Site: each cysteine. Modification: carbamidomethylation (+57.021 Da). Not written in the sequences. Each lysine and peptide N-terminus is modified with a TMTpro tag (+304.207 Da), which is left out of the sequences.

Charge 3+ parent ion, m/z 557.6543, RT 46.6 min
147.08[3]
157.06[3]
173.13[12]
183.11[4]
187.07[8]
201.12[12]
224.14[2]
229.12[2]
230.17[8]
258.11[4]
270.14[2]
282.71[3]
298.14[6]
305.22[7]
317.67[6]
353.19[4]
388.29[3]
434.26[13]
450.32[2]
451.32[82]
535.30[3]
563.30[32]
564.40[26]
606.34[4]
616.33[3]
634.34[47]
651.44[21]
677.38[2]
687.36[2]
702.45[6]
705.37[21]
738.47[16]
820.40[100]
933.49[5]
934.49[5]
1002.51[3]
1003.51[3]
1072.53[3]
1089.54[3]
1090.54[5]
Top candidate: EEAADLSSLK 99%
Chemical formula: C60[13C]14H125N13[15N]4O25 | Theoretical neutral mass: 1669.9384 Da | Precursor mass error: +1.6 ppm | Bonds covered: 9 of 9 | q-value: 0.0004 | Taxon: Homo sapiens | Precursor neutral mass: 1669.941 Da | Order not fixed by the main ion series: none
Peak annotations:
451.32  y1
564.40  y2
282.71  y2²⁺
651.44  y3
738.47  y4
434.26  b1
563.30  b2
634.34  b3
705.37  b4
820.40  b5
933.49  b6
616.33  b3-H2O
687.36  b4-H2O
1002.51  b7-H2O
1089.54  b8-H2O
535.30  a2
606.34  a3
677.38  a4
173.13  int LS-CO
183.11  int LS-H2O
187.07  int AD
201.12  int LS
229.12  int DL
258.11  int AAD
305.22  whole tag
934.49  b6 isotope
1003.51  b7-H2O isotope

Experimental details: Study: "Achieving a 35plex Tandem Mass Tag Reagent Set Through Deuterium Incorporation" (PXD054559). Sample: Homo sapiens. Sample details: material: cells. enzyme=trypsin. The experiment used HCD for fragmentation.